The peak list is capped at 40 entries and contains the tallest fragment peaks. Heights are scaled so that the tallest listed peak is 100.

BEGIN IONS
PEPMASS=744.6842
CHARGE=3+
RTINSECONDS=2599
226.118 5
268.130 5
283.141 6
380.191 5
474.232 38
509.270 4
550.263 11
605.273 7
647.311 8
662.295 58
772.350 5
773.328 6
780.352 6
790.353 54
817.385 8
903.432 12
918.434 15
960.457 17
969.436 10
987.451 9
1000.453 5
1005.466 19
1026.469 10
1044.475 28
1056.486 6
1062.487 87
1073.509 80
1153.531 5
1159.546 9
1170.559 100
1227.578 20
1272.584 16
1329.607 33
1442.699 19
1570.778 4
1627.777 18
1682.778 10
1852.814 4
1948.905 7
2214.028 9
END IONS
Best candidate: GPAGPP(+15.99)GPP(+15.99)GTSGPP(+15.99)GLQGMP(+15.99)GER 0.70
Precursor neutral mass: 2231.031 Da
Assigned peaks: y4 474.232; y5 605.273; y6 662.295; y7 790.353; y8 903.432; y9 960.457; y10 1073.509; y11 1170.559; y12 1227.578; y17 1682.778; b3 226.118; b4 283.141; b5 380.191; b7 550.263; b8 647.311; b10 817.385; b11 918.434; b12 1005.466; b13 1062.487; b14 1159.546; b15 1272.584; b16 1329.607; b17 1442.699; b19 1627.777; y7-H2O 772.350; y7-NH3 773.328; y10-NH3 1056.486; y11-NH3 1153.531; b12-H2O 987.451; b13-H2O 1044.475; internal GPP(+15.99) 268.130; internal PP(+15.99)GLQ 509.270

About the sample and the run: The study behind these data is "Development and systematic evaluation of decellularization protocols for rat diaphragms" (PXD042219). Sample from Rattus norvegicus. Cleaved with trypsin. The experiment used impact II as its mass spectrometer.